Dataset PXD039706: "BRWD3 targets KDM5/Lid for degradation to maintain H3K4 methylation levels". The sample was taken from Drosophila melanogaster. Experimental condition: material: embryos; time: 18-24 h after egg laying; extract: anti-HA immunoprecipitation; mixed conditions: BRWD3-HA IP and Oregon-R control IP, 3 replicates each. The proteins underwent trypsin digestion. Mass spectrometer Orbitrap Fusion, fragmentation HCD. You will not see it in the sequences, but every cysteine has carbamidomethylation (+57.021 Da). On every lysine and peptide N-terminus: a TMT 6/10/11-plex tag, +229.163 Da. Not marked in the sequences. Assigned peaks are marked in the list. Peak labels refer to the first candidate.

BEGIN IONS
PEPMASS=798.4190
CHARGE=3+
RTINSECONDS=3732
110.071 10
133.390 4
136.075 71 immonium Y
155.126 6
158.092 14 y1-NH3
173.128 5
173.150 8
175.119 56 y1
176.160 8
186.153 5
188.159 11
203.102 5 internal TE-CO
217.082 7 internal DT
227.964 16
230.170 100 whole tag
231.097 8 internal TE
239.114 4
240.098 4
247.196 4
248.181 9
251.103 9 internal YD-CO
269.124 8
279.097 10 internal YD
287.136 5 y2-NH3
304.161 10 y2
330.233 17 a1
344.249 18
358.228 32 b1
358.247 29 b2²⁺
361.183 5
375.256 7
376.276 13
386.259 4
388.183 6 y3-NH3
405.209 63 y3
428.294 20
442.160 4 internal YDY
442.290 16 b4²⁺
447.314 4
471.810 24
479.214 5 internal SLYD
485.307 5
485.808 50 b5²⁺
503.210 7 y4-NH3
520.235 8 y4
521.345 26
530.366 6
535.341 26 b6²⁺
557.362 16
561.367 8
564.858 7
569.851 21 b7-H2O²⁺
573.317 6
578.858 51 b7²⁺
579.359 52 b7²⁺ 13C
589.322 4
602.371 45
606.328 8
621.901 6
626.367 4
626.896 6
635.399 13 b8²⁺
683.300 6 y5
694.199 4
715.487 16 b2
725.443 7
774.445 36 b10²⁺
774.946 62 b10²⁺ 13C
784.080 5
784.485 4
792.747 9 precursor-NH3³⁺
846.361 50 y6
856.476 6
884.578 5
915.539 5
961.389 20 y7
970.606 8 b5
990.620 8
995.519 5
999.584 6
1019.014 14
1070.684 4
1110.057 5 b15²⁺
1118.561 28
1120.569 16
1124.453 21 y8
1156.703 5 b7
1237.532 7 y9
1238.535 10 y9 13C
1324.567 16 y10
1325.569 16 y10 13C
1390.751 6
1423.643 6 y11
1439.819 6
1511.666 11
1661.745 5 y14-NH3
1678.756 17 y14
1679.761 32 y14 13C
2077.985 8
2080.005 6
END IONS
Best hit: QKPASVSLYDYYDTER - firm
Molecular formula: C102[13C]8H167N23[15N]2O34
Monoisotopic mass: 2392.2316 Da
Bond coverage: 14 of 15